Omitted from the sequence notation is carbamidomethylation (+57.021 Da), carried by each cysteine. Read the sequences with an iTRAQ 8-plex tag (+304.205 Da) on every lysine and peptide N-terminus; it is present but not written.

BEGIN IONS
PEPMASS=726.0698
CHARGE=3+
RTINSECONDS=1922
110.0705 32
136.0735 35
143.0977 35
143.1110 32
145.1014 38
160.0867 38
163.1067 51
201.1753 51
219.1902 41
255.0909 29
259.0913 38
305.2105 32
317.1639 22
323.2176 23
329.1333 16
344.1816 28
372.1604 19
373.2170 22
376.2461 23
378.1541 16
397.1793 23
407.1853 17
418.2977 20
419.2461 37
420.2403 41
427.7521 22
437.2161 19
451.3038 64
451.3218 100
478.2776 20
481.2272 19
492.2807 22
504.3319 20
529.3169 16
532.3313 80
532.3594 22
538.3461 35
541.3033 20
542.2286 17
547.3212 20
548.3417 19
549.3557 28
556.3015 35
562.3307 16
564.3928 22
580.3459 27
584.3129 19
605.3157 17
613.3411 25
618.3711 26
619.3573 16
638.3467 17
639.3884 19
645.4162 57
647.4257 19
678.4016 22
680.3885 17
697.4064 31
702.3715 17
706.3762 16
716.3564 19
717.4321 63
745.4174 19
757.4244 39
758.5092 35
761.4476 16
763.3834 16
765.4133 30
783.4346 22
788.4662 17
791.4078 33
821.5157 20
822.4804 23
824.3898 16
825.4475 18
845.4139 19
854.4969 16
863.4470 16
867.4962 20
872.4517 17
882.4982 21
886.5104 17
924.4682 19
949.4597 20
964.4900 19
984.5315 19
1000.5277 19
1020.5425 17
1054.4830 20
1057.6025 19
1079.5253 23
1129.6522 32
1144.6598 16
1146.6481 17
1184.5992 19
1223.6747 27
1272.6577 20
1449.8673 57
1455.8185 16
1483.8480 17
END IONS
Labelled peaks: 110.07 Imm-H; 305.21 tag ion; 418.30 b1; 427.75 b5^2; 451.32 y1; 492.28 b6^2; 529.32 b2-H2O; 556.30 b7^2; 564.39 y2; 618.37 b3; 717.43 b4; 821.52 y4; 854.50 b5; 863.45 b12^2
Best match: LEAVHEQLMEQIK (high)
Matched intensity: 17%
Backbone bonds with an ion: 9 of 12
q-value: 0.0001

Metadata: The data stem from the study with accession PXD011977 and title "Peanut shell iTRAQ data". Sample organism: Arachis hypogaea. Conditions of this sample: run type: fraction series; material: shell; extract: high-pH reversed-phase peptide fraction; itraq channels: mixed treatment conditions. The digest was prepared with trypsin. The measurements were made on TripleTOF 5600.